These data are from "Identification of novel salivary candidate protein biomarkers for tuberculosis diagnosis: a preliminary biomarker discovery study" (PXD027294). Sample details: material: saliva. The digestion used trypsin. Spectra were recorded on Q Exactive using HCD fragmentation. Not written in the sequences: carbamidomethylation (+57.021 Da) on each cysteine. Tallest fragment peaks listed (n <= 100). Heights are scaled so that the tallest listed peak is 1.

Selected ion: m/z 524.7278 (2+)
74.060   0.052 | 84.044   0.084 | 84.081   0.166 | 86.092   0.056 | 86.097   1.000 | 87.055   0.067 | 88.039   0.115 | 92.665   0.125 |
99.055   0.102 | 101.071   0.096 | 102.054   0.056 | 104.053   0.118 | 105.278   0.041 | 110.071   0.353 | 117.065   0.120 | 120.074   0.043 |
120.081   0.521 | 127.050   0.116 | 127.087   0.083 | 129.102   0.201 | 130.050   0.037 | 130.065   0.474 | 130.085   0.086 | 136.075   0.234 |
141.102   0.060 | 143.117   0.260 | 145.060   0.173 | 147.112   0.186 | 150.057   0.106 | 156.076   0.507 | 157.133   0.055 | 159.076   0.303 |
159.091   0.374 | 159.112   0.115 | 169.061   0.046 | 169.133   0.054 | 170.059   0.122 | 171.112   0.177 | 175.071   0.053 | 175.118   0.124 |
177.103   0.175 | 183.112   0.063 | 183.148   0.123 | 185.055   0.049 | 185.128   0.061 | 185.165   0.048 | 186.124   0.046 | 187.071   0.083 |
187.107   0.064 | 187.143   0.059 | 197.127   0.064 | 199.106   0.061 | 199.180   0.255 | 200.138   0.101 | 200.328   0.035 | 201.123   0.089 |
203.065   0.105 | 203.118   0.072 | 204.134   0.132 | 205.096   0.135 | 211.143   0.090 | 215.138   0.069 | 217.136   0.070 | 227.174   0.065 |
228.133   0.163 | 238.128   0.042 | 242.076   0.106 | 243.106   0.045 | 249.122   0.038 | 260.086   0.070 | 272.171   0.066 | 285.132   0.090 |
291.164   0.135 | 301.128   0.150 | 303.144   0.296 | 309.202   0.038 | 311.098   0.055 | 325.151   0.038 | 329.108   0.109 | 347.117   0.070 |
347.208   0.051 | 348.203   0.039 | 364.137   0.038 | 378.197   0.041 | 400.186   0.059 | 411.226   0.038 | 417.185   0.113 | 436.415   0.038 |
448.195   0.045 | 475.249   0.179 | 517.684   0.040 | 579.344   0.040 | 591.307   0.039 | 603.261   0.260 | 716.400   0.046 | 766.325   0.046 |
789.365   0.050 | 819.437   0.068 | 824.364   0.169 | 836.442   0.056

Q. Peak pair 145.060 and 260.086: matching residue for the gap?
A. Observed 115.026, residue mass 115.027, matched to aspartate (D).

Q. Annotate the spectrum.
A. 87.06 [imm. N], 88.04 [imm. D], 110.07 [imm. H], 117.07 [a_2+], 120.08 [imm. F], 127.05 [b_2-H2O+], 145.06 [b_2+], 156.08 [y_1+], 159.09 [imm. W], 242.08 [b_3-H2O+], 260.09 [b_3+], 285.13 [y_2-H2O+], 303.14 [y_2+], 329.11 [b_4-H2O+], 347.12 [b_4+], 417.19 [y_3+], 448.20 [internal WNF], 603.26 [y_4+], 789.37 [y_6+]

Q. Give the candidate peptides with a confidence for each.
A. GSDSVWNFH
Conf.: 0.99

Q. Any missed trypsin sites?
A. No missed cleavages.